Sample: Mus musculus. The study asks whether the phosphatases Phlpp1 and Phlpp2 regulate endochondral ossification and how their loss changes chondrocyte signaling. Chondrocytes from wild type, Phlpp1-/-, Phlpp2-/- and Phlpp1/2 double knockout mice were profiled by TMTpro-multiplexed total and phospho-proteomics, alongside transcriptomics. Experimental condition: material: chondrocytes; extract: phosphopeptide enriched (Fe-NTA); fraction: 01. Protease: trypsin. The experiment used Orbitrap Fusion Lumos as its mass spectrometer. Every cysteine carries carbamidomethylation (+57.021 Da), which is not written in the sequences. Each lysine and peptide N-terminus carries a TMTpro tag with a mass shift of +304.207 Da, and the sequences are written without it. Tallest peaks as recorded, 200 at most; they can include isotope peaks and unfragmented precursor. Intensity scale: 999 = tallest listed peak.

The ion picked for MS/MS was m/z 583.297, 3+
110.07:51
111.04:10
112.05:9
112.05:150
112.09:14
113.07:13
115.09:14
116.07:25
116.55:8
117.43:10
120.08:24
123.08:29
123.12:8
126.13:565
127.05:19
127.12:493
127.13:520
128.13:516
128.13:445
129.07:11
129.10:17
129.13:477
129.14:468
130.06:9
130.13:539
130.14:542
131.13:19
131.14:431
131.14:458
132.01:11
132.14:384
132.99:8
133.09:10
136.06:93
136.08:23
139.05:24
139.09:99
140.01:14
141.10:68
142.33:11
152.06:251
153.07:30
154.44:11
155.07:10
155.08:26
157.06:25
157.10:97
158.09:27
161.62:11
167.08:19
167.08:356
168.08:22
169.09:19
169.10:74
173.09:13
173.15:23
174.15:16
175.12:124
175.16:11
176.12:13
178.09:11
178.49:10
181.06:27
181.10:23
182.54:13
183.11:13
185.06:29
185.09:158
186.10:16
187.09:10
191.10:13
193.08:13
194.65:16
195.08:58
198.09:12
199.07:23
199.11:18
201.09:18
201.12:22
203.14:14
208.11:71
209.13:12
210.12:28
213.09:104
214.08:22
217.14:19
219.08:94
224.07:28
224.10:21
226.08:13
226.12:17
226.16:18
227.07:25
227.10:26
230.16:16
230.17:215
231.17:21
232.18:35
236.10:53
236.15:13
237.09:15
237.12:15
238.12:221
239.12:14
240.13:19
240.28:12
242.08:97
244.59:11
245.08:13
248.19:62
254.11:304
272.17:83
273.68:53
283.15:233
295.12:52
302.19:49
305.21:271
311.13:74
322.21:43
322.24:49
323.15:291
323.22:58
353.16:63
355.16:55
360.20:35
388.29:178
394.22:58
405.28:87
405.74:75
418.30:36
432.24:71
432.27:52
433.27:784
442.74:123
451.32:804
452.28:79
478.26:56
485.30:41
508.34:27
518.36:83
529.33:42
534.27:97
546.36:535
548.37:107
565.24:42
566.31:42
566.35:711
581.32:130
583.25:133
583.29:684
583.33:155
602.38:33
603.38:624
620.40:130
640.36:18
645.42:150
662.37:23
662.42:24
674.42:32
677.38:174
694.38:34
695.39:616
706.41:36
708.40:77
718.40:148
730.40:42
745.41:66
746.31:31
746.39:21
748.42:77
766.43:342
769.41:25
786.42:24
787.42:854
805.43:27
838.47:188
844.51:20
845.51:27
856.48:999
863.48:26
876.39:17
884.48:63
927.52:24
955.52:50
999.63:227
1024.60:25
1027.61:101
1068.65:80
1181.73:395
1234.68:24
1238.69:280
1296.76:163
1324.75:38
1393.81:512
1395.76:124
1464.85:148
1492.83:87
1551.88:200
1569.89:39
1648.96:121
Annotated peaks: 126.13 -> reporter ion, 127.12 -> reporter ion, 127.13 -> reporter ion, 128.13 -> reporter ion, 128.13 -> reporter ion, 129.13 -> reporter ion, 129.14 -> reporter ion, 130.13 -> reporter ion, 130.14 -> reporter ion, 131.13 -> reporter ion, 131.14 -> reporter ion, 131.14 -> reporter ion, 132.14 -> reporter ion, 226.16 -> y1²⁺, 305.21 -> cleaved tag, 405.28 -> a1, 432.24 -> y5²⁺, 433.27 -> b1, 451.32 -> y1, 518.36 -> a2, 529.33 -> b2-NH3, 546.36 -> b2, 566.35 -> y2, 583.29 -> precursor³⁺, 603.38 -> b3, 677.38 -> y3-H2O, 695.39 -> y3, 718.40 -> b4, 748.42 -> y4-H2O, 766.43 -> y4, 787.42 -> b5-H3PO4, 863.48 -> y5, 884.48 -> b6-H3PO4, 955.52 -> b7-H3PO4
Proposed peptide: QLGDS[Phospho]PAEDK (confidence 0.99)
Mods: phosphorylation on S5
Cleavages seen: 9 of 9
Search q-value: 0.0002
Protein's organism: Mus musculus
Order not fixed by the main ion series: none